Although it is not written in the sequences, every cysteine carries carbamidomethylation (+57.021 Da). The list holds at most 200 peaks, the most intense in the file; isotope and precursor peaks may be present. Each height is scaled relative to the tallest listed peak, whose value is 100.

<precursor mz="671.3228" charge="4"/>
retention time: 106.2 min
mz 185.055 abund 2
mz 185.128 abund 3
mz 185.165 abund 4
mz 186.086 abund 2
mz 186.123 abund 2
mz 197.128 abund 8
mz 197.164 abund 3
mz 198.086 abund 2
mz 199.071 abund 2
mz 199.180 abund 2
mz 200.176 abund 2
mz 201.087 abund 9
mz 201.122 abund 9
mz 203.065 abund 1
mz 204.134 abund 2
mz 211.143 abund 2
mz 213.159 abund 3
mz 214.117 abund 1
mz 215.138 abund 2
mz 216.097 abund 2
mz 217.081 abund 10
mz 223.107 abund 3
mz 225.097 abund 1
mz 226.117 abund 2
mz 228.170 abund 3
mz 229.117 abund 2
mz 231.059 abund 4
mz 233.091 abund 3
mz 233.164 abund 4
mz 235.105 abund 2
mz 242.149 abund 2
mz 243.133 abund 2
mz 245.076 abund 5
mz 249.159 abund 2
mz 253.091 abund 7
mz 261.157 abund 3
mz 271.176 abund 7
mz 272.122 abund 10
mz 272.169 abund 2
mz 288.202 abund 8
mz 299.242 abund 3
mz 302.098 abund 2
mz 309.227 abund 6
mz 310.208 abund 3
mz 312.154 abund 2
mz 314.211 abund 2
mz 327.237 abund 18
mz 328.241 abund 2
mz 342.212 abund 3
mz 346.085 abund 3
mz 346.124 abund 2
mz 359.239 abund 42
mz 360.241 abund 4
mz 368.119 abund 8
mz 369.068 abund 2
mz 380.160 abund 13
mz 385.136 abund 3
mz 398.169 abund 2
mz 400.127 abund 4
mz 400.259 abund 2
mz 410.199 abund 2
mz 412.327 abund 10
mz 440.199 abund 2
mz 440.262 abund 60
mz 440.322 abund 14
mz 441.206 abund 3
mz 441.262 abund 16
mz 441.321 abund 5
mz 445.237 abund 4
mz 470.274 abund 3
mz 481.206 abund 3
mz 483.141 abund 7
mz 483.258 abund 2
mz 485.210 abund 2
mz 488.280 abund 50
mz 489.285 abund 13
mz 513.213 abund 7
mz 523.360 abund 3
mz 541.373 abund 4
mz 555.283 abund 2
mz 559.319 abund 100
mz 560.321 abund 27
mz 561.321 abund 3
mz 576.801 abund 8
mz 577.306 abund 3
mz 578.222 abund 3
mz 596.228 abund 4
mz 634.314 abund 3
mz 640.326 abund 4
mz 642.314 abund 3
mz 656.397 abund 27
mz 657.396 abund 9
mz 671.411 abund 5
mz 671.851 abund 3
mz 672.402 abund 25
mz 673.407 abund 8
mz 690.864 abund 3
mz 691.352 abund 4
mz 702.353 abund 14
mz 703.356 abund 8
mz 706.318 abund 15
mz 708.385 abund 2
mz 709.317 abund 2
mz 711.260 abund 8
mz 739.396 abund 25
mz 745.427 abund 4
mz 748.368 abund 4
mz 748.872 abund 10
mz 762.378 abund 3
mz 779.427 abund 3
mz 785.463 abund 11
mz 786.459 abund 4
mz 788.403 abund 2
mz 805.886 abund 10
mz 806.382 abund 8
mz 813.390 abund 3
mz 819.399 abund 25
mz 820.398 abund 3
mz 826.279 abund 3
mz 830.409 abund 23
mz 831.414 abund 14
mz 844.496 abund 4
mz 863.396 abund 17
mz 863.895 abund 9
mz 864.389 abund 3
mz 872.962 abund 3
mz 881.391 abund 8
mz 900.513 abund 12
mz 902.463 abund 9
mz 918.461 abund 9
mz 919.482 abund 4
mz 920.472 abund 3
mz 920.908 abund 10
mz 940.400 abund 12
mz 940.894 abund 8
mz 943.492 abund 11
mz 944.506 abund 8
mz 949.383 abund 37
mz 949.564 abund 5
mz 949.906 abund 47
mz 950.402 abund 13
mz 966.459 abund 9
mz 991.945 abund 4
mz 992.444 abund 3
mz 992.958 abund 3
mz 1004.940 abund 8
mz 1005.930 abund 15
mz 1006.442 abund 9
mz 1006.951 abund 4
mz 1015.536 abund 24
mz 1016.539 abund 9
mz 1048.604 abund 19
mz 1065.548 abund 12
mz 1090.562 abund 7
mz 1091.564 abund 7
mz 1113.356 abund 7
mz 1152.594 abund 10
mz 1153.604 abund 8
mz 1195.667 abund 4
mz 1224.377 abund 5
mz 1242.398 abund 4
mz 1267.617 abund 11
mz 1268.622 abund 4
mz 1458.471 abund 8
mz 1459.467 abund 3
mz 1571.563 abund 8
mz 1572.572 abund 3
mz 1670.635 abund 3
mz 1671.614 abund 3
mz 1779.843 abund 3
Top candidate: KVVITDEGDDDDLDHDDLLAEAIR (99%)
Mods: none
Calculated mass: 2681.2668 Da
Matched intensity: 49%
From protein: Protein 4.1 homolog,Cytoskeletal protein 4.1,Band 4.1-like protein 1,Band 4.1-like protein 2,Protein 4.1,Band 4.1-like protein 3 (MEDL_32026, A0A8S3SC82)
Observed mass: 2681.262 Da
Order not fixed by the main ion series: K1-V2, E7-G8, D17-L18, I23-R24
Peak annotations: 559.319 y5, 488.280 y4, 359.239 y3, 656.397 b6, 560.321 y5 isotope, 1015.536 y9, 327.237 b3, 863.396 y15 2+, 1005.930 b18 2+, 440.322 b4, 489.285 y4 isotope, 900.513 y8, 940.400 b17-H2O 2+, 1267.617 y11, 272.122 internal AEA, 1152.594 y10, 805.886 y14 2+, 412.327 a4, 920.908 y16 2+, 217.081 internal TD, 1016.539 y9 isotope, 657.396 b6 isotope, 201.087 internal AE, 863.895 y15 2+ isotope, 201.122 internal DL-CO, 1153.604 y10 isotope, 576.801 y10 2+, 806.382 y14 2+ isotope, 197.128 internal IT-H2O, 940.894 b17-H2O 2+ isotope, 368.119 internal DHD, 1004.940 y18-H2O 2+, 288.202 y2, 271.176 y2-NH3, 253.091 internal DH, 309.227 b3-H2O, 441.321 b4 isotope, 245.076 internal DE, 1268.622 y11 isotope, 541.373 b5, 360.241 y3 isotope, 185.165 internal VI-CO, 748.368 y13 2+, 231.059 internal DD, 228.170 b2, 470.274 y4-H2O, 561.321 y5 2nd isotope, 185.128 internal LA, 342.212 y3-NH3, 299.242 a3, 481.206 internal DLDH, 213.159 internal VI, 310.208 b3-NH3, 634.314 y11 2+, 864.389 y15 2+ 2nd isotope, 577.306 y10 2+ isotope, 690.864 y12 2+, 346.085 internal DDD, 523.360 b5-H2O, 211.143 b2-NH3, 199.071 internal TD-H2O, 346.124 internal TDE, 215.138 internal IT, 200.176 a2, 302.098 internal DEG, 328.241 b3 isotope, 229.117 internal DL, 225.097 internal DH-CO, 203.065 internal DD-CO

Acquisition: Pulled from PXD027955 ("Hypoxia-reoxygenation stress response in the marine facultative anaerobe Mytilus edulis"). The origin of the sample is Mytilus edulis. Sample conditions: material: digestive gland mitochondria; extract: phosphoprotein enrichment; treatment: normoxic control. The enzyme used for digestion was trypsin. Instrument used: Q Exactive.